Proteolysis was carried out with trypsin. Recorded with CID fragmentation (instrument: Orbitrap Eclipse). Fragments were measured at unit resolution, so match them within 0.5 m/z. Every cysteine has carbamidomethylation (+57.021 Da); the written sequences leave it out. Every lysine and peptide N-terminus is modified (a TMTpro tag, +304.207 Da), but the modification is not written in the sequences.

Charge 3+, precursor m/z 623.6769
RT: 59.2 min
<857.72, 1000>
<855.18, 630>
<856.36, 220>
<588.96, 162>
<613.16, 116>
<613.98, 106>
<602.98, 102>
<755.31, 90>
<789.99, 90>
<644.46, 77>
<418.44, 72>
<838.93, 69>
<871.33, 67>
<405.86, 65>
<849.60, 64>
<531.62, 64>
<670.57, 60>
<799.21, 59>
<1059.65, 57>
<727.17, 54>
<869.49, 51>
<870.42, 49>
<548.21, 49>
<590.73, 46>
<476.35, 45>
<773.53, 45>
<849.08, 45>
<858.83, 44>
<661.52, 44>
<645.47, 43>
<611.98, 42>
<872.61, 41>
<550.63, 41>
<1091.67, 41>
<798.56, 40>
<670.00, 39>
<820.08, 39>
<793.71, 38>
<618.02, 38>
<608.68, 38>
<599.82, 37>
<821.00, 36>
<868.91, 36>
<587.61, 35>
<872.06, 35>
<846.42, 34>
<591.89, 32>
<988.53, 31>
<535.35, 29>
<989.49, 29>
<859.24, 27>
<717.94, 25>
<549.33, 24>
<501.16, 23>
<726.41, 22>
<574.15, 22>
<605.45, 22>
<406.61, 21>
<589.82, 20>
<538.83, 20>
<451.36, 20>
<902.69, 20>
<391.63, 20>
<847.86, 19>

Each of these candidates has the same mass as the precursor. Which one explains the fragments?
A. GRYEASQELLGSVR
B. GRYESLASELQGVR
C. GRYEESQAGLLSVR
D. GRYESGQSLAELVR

GRYEASQELLGSVR, listed as A. Match counts for b and y ions: 14 for A, 5 for B, 8 for C and 5 for D.

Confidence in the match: high, 99%
Labelled peaks:
b8++ 613.16
b11++ 755.31
y6 644.46
y4 418.44
y10 1059.65
y7 773.53
y9 988.53